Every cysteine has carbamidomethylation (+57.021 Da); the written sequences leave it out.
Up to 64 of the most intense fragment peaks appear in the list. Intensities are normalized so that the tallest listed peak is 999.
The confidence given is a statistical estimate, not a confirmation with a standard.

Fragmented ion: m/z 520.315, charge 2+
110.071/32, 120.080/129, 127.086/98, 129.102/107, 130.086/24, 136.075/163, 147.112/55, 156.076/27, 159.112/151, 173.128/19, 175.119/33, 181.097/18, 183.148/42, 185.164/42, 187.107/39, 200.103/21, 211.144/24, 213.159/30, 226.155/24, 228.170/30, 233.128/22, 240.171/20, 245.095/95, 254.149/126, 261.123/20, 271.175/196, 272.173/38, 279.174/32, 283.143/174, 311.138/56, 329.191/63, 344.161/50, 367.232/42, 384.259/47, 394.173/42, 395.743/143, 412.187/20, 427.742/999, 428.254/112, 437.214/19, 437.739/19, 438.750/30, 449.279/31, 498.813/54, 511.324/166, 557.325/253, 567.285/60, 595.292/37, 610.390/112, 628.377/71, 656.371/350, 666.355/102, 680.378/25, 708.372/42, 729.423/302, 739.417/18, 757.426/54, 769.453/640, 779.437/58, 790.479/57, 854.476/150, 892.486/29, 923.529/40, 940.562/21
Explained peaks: 175.12 [y1], 272.17 [y2], 329.19 [y3], 428.25 [y4], 656.37 [y6], 769.45 [y7], 940.56 [y8], 271.18 [b2], 384.26 [b3], 923.53 [y8-17], 254.15 [b2-17], 367.23 [b3-17]
Rank 1: VK(+43.01)IVEVGPR
Match probability: 80%
Next best: (+43.01)-VKIVEVGPR (5%)
Observed mass: 1038.615 Da

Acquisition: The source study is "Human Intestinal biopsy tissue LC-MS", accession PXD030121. The material is from Homo sapiens. Biopsy ground in liquid nitrogen, TCA/acetone precipitation, urea solubilisation, reduction/alkylation, trypsin digestion; EASY-nLC 1200 nanoflow LC, Orbitrap Exploris 480, label-free. Sample details: material: colon biopsy tissue; clinical group: severe ulcerative colitis; treatment: none (no infliximab history). Protease for the digest: trypsin. Fragmentation: HCD; instrument: Orbitrap Exploris 480.